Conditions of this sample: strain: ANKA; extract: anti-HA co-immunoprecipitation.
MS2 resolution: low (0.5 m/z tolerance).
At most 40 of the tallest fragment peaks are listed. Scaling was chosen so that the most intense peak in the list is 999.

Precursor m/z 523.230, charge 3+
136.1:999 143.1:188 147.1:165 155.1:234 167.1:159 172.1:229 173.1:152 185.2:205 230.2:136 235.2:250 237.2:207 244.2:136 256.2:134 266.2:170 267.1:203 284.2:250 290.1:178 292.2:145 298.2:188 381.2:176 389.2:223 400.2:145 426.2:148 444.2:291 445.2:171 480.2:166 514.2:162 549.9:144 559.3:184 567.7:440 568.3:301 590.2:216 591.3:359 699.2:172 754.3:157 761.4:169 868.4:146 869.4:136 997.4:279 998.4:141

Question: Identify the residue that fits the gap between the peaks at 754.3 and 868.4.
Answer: It works out to 114.1, which fits asparagine (N) (residue mass 114.0).

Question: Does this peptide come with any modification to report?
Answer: The answer is yes: carbamidomethylation on C10.

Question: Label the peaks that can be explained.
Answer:
- y1 +K, 147.1
- y2 +H, 284.2
- y3 +C[Carbamidomethyl], 444.2
- y4 +F, 591.3
- y5 +Y, 754.3
- y6 +N, 868.4
- y7 +E, 997.4
- y8++ +H, 567.7
- y10++ +YV, 699.2
- b2 +GN, 172.1
- y2-H2O, 266.2
- y2-NH3, 267.1
- b2-NH3, 155.1
- b8-H2O++, 480.2
- immonium Y, 136.1
- y7 isotope, 998.4

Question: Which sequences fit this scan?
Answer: GNYVHENYFC[Carbamidomethyl]HK
Posterior probability: 99%

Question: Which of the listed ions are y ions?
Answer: y1, y2, y3, y4, y5, y6, y7, y8 and y10.

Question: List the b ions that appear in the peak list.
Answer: b2.

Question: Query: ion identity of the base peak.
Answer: Identity of m/z 136.1: immonium Y - the immonium ion of tyrosine.